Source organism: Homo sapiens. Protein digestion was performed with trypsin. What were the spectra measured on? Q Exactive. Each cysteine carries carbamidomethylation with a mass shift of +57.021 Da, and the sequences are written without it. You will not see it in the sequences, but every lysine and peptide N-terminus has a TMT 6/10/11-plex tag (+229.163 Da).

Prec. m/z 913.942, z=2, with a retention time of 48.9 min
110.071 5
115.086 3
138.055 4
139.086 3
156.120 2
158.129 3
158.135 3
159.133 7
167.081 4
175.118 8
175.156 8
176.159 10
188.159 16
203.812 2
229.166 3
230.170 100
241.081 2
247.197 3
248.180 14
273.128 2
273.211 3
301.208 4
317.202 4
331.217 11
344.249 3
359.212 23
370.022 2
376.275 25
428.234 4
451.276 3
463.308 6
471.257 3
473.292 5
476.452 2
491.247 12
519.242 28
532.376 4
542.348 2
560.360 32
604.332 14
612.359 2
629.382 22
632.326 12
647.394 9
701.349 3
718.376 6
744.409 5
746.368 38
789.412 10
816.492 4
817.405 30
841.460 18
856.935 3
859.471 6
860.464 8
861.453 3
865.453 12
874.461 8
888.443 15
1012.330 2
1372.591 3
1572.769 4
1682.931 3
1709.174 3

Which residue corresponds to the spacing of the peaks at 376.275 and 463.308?
That is a gap of 87.033, so it matches serine (S) (residue mass 87.032).

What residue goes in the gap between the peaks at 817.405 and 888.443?
It works out to 71.038, which fits alanine (A) (residue mass 71.037).

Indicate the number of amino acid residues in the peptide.
The peptide is 12 residues long.

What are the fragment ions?
230.170 [whole tag]; 331.217 [a1]; 359.212 [b1]; 376.275 [y1]; 463.308 [y2]; 491.247 [a2]; 519.242 [b2]; 542.348 [y3-H2O]; 560.360 [y3]; 604.332 [a3]; 629.382 [y4-H3PO4]; 632.326 [b3]; 718.376 [a4]; 744.409 [y5-H3PO4]; 746.368 [b4]; 789.412 [a5]; 817.405 [b5]; 841.460 [y6-H3PO4]; 888.443 [b6]

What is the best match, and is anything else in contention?
ECINAAPDS[Phospho]PSK - very high

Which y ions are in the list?
y1, y2 and y3.

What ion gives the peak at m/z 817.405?
It is b5 at m/z 817.405: the first 5 residues (ECINA), charge 1+.

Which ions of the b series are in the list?
b1, b2, b3, b4, b5 and b6.

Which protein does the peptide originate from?
BRCA1-associated protein (BRAP, Q7Z569), residues 109 to 120.